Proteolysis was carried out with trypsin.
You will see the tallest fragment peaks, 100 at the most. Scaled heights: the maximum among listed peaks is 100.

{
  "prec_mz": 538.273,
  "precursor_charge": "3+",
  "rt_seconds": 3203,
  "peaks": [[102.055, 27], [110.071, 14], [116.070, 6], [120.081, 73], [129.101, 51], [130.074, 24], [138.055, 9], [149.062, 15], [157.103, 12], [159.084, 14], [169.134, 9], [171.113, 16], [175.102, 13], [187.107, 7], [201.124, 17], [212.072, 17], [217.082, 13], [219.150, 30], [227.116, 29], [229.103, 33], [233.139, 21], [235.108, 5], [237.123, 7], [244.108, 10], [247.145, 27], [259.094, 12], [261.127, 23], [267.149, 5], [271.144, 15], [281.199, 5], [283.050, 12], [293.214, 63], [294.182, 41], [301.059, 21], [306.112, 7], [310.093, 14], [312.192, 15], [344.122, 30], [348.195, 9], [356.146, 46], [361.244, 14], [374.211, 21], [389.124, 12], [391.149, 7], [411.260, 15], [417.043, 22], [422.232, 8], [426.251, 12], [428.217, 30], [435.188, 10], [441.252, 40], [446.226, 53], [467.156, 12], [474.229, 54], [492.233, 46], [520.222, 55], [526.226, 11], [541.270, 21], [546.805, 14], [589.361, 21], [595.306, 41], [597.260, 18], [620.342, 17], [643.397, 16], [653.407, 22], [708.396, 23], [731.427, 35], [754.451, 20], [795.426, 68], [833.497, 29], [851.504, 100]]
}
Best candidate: NNDISAM(+15.99)PTLVFFK
ID confidence: 0.90
Formula: C73H113N17O22S | Bond coverage: 6 of 13 | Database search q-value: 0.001 | Stretches of unproven order: N1-D3, I4-M7, L10-V11, F13-K14
Fragment annotation: 120.081 Imm-F, 129.101 y1-18, 294.182 y2, 306.112 int SAM(+15.99), 312.192 int PTL, 344.122 b3, 411.260 int PTLV, 426.251 y7^2, 441.252 y3, 526.226 b5-18, 597.260 b6-18, 653.407 y5, 754.451 y6, 833.497 y7-18, 851.504 y7